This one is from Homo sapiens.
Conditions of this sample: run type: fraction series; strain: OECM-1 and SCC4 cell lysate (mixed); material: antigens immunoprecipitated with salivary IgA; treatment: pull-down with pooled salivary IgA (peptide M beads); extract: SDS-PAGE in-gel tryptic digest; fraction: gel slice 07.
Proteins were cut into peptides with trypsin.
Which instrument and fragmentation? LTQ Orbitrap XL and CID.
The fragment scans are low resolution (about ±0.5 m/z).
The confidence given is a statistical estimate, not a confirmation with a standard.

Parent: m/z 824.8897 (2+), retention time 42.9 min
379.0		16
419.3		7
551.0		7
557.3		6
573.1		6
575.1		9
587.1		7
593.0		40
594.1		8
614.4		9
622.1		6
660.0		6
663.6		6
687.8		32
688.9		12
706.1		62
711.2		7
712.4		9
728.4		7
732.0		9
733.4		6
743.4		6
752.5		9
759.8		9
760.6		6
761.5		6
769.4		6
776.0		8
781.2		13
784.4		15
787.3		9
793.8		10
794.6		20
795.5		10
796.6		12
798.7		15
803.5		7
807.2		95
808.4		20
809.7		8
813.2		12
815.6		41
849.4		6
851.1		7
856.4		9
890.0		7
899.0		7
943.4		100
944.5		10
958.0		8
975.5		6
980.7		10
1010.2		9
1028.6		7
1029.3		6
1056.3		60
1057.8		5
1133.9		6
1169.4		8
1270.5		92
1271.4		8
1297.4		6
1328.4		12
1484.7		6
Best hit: GGC(+47.98)ITLISSEGYVSSK - fairly high
Mods: trioxidation on C3; Elemental formula: C68H113N17O28S; Calculated monoisotopic mass: 1647.7662 Da; Precursor error: -0.8 ppm; Cleavages seen: 7 of 15; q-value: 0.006; From protein: Polymeric immunoglobulin receptor (PIGR, P01833); Taxon: Homo sapiens; Residues the ladder does not order: G2-I4, S9-V13, S14-K16
Identified fragments: 943.4 (y9) | 1270.5 (y12) | 706.1 (b7) | 1056.3 (y10) | 815.6 (precursor-H2O++) | 593.0 (b6) | 379.0 (b4) | 1328.4 (b13) | 796.6 (y15++) | 944.5 (y9 isotope) | 787.3 (y15-H2O++) | 856.4 (y8) | 575.1 (b6-H2O) | 1169.4 (y11) | 594.1 (b6 isotope) | 1271.4 (y12 isotope) | 622.1 (y6-H2O)